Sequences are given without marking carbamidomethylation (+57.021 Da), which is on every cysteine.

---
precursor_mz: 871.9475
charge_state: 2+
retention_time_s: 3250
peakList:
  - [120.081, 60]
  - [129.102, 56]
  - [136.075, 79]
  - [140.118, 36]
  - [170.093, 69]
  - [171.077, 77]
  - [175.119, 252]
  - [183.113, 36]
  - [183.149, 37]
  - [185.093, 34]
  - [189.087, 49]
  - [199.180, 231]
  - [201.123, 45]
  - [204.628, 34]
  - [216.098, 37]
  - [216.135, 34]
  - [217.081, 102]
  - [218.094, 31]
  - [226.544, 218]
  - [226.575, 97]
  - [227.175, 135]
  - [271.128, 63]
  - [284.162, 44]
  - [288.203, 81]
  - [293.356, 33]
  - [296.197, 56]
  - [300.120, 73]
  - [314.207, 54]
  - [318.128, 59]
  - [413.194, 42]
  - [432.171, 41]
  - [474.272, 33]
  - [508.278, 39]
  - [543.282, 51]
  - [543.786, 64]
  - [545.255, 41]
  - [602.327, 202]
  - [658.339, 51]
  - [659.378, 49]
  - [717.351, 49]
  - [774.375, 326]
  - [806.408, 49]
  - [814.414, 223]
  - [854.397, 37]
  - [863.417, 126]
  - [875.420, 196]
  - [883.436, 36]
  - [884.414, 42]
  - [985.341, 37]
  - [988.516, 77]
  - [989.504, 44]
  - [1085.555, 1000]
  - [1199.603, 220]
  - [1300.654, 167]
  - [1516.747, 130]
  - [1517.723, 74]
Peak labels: 175.119 (y1), 183.113 (internal LS-H2O), 189.087 (internal SE-CO), 199.180 (a2), 201.123 (internal LS), 216.098 (internal TN), 217.081 (internal SE), 227.175 (b2), 288.203 (y2), 296.197 (b3-H2O), 300.120 (internal SET-H2O), 314.207 (b3), 318.128 (internal SET), 432.171 (internal SETN), 474.272 (y4), 543.282 (y10++), 543.786 (y10++ iso1), 602.327 (y5), 658.339 (b6), 717.351 (y6), 774.375 (y7), 806.408 (y15-H2O++), 875.420 (y8), 988.516 (y9), 1085.555 (y10), 1199.603 (y11), 1300.654 (y12)
Candidate sequences:
* LLSETNPLTGDQGEIR (confident)
Theoretical neutral mass: 1741.8846 Da
Mass error: -2.4 ppm
Explained intensity: 66%
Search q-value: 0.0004
Observed mass: 1741.880 Da
Stretches of unproven order: G13-E14

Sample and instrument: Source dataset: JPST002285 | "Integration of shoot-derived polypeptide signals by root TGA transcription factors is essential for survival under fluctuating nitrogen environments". The material is from Arabidopsis thaliana. Digest: trypsin. Which instrument and fragmentation? Orbitrap Exploris 480 and HCD.